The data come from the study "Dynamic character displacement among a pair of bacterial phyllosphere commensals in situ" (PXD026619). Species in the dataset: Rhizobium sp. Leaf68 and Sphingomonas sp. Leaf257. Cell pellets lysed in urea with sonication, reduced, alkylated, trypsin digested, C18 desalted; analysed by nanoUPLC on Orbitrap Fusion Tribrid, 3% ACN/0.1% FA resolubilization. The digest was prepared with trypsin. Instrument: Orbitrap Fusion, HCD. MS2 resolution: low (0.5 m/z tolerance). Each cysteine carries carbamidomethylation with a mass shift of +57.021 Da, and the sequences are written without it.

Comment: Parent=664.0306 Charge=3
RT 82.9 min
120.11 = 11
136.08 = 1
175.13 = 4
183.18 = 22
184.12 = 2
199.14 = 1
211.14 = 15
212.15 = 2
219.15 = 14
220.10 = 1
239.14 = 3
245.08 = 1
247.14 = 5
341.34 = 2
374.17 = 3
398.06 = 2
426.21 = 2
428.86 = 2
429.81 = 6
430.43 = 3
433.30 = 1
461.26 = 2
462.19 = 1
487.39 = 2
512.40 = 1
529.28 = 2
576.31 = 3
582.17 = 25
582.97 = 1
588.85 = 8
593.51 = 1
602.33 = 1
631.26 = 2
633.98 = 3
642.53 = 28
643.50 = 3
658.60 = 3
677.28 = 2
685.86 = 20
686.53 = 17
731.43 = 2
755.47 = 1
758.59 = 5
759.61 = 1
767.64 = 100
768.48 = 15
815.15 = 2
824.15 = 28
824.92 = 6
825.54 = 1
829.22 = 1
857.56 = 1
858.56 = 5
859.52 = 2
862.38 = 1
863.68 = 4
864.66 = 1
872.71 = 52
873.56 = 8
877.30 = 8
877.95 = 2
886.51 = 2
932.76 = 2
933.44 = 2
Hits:
- VFPLYSPNVDSIEVVRR [almost certain]
Mods: none
Calculated monoisotopic mass: 1989.0684 Da
Precursor mass error: +0.8 ppm
Bond coverage: 10 of 16
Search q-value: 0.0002
From protein: Large ribosomal subunit protein bL19 (rplS, A0A147J6A2)
Measured neutral mass: 1989.070 Da
Order not fixed by the main ion series: P7-D10, S11-E13, V15-R16
Labelled peaks: immonium F = 120.11, y1 = 175.13, a2 = 219.15, b2 = 247.14, y7^2 = 429.81, y3 = 430.43, y4 = 529.28, y15^3 = 582.17, y16^3 = 631.26, y11^2 = 642.53, y12^2 = 685.86, y13-H2O^2 = 758.59, y13^2 = 767.64, y14^2 = 824.15, y7 = 858.56, y7 M+1 = 859.52, y15-H2O^2 = 863.68, y15^2 = 872.71